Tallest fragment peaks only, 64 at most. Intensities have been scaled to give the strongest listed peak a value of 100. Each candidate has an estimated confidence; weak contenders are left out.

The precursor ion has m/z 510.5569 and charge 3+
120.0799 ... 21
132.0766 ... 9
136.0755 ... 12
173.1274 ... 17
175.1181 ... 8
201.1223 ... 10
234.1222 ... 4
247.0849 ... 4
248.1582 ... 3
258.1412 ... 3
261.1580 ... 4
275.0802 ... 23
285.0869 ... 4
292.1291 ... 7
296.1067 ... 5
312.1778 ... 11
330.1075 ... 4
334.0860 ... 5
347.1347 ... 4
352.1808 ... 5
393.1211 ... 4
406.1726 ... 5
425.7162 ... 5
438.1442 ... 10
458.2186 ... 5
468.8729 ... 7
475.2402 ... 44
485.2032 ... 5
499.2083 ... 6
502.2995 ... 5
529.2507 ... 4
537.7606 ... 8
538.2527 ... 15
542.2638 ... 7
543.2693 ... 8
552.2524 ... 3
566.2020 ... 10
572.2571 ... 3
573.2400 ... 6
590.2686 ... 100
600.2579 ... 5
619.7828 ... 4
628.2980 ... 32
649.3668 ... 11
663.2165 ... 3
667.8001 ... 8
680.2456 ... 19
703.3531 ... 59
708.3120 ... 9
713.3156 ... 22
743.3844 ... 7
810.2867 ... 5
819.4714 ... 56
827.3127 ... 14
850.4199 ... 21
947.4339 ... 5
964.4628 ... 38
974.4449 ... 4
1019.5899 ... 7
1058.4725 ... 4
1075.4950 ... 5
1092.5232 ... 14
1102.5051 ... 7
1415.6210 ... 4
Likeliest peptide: NC[+57.0215]YQNFLDYHR (99%)
Modified residues: carbamidomethylation on C2
Molecular formula: C67H92N20O20S
Calculated mass: 1528.6517 Da
Precursor error: -1.9 ppm
Protein match: Cytochrome c oxidase subunit (COX6B2, A0A8D0ZCX2)
Neutral mass: 1528.649 Da
Stretches of unproven order: none
Peak annotations: imm F 120.0799, imm Y 136.0755, y1 175.1181, a2 247.0849, int(FL) 261.1580, b2 275.0802, int(YQ) 292.1291, y2 312.1778, y5++ 352.1808, int(YQN) 406.1726, y6++ 425.7162, b3 438.1442, y3-NH3 458.2186, y3 475.2402, y8-H2O++ 537.7606, y8-NH3++ 538.2527, b4 566.2020, y4-H2O 572.2571, y4-NH3 573.2400, y4 590.2686, y9-NH3++ 619.7828, y9++ 628.2980, b5-NH3 663.2165, b5 680.2456, y5 703.3531, y10++ 708.3120, b6-NH3 810.2867, b6 827.3127, y6 850.4199, y7-NH3 947.4339, y7 964.4628, y8-NH3 1075.4950, y8 1092.5232, y10 1415.6210

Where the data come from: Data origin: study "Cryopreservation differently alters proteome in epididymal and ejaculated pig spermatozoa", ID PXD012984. The origin of the sample is Sus scrofa domesticus. Sample details: material: spermatozoa. The digest was prepared with trypsin. Instrument used: TripleTOF 5600.